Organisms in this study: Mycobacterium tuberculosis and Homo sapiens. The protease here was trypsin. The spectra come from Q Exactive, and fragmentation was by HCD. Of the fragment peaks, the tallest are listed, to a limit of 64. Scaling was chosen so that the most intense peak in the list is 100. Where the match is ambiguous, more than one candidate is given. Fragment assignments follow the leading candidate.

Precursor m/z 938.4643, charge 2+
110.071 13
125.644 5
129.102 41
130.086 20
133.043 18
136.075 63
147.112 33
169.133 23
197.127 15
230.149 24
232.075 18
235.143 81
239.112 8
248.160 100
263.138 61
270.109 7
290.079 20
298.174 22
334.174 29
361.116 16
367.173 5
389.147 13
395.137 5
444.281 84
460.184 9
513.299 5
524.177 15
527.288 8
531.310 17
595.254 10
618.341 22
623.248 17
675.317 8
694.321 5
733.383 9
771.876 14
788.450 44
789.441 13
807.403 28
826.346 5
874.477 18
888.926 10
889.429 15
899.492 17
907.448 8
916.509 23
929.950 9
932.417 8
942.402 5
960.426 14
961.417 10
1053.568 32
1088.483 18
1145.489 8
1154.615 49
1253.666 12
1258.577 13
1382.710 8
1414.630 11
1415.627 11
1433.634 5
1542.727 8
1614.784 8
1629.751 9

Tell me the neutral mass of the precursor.
1874.914 Da; that is (m/z − 1.00728) times 2.

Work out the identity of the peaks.
110.071 (imm. H), 129.102 (y1-H2O), 130.086 (y1-NH3), 133.043 (imm. C(cam)), 136.075 (imm. Y), 147.112 (y1), 169.133 (internal-PV-CO), 197.127 (internal-PV), 230.149 (y2-H2O), 232.075 (internal-AC(+57.02)), 235.143 (a2), 239.112 (internal-TH), 248.160 (y2), 263.138 (b2), 290.079 (internal-C(+57.02)E), 298.174 (internal-PVT), 334.174 (b3), 361.116 (internal-AC(+57.02)E), 367.173 (internal-THQ), 389.147 (internal-C(+57.02)EV), 395.137 (internal-YAC(+57.02)), 444.281 (y4), 460.184 (internal-AC(+57.02)EV), 513.299 (y5-H2O), 524.177 (internal-YAC(+57.02)E), 527.288 (y10²⁺), 531.310 (y5), 595.254 (a5), 618.341 (y6), 623.248 (b5), 771.876 (y14²⁺), 788.450 (y8), 807.403 (y15²⁺), 888.926 (y16²⁺), 889.429 (y16²⁺ 13C), 899.492 (y9-NH3), 916.509 (y9), 929.950 (parent-NH3²⁺), 942.402 (b8-H2O), 960.426 (b8), 1053.568 (y10), 1088.483 (b9), 1145.489 (b10), 1154.615 (y11), 1253.666 (y12), 1258.577 (b11), 1382.710 (y13), 1414.630 (b13-H2O), 1415.627 (b13-NH3)

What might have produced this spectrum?
VYAC(+57.02)EVTHQGLSSPVTK [confident]

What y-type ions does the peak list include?
y1, y2, y4, y5, y6, y8, y9, y10, y11, y12, y13, y14, y15 and y16.

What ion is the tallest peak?
The ion y2 gives the peak at m/z 248.160; it corresponds to the last 2 residues (TK), charge 1+.

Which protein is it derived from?
Immunoglobulin kappa constant (IGKC, P01834, Homo sapiens), residues 84 to 100; it is shared, with other genes numbering 1.